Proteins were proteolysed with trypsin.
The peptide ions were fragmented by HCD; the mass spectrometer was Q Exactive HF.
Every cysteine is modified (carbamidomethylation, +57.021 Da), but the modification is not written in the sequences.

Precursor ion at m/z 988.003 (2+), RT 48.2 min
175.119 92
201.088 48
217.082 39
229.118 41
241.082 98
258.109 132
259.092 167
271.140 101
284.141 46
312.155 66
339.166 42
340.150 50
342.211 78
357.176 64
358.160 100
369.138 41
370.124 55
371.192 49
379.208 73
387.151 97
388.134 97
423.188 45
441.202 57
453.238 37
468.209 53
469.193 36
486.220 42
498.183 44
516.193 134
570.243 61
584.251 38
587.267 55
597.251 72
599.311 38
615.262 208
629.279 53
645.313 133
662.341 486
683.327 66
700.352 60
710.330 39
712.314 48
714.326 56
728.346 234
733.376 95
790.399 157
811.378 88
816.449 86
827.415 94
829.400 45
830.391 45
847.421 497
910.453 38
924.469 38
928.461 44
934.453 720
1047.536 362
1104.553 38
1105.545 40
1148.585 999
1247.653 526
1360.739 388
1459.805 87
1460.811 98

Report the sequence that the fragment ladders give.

The precursor at m/z 988.003, charge 2+, has a neutral mass of 1973.991 Da.

The y-ion series, read from the C-terminus, with a start of 19.018 (water plus a proton):
y1 175.119: +156.101 = R
y3 379.208: +204.089 = possibly F + G (order not shown)
y5 662.341: +283.133 = possibly P + W (order not shown)
y6 733.376: +71.035 = A
y7 790.399: +57.023 = G
y8 847.421: +57.022 = G
y9 934.453: +87.032 = S
y10 1047.536: +113.083 = L/I
y11 1148.585: +101.049 = T
y12 1247.653: +99.068 = V
y13 1360.739: +113.086 = L/I
y14 1459.805: +99.066 = V
Final y -> MH+: 515.19 = unidentified residues

b-ion series, N-terminus onward, starting at 1.007 (a proton):
b(n) 258.109: +257.102 = possibly A + W, or C(+57.02) + P, or E + Q (order not shown)
b(n) 387.151: +129.042 = E
b(n) 516.193: +129.042 = E
b(n) 615.262: +99.069 = V
b(n) 728.346: +113.084 = L/I
b(n) 827.415: +99.069 = V
b(n) 928.461: +101.046 = T

Reading, N- to C-terminus: <257.102>EEVLVTLSGGA<283.133><204.089>R (unresolved stretches are given as masses). Leu and Ile weigh the same, so both are written L.

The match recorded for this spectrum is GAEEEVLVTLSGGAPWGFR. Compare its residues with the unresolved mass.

Gap 257.102 -> GAE (257.101)
Gap 283.133 -> PW (283.132)
Gap 204.089 -> GF (204.090)
Whole peptide: calculated 1973.985 Da, measured 1973.991.

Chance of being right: 0.99
Marked peaks: 175.119 (y1), 201.088 (internal AE), 229.118 (internal EV), 241.082 (internal EE-H2O), 258.109 (b3), 259.092 (internal EE), 284.141 (internal PW), 340.150 (internal EEV-H2O), 358.160 (internal EEV), 369.138 (b4-H2O), 370.124 (internal EEE-H2O), 379.208 (y3), 387.151 (b4), 388.134 (internal EEE), 498.183 (b5-H2O), 516.193 (b5), 587.267 (a6), 597.251 (b6-H2O), 615.262 (b6), 645.313 (y5-NH3), 662.341 (y5), 700.352 (a7), 710.330 (b7-H2O), 728.346 (b7), 733.376 (y6), 790.399 (y7), 827.415 (b8), 830.391 (y8-NH3), 847.421 (y8), 910.453 (b9-H2O), 928.461 (b9), 934.453 (y9), 1047.536 (y10), 1148.585 (y11), 1247.653 (y12), 1360.739 (y13), 1459.805 (y14), 1460.811 (y14 isotope)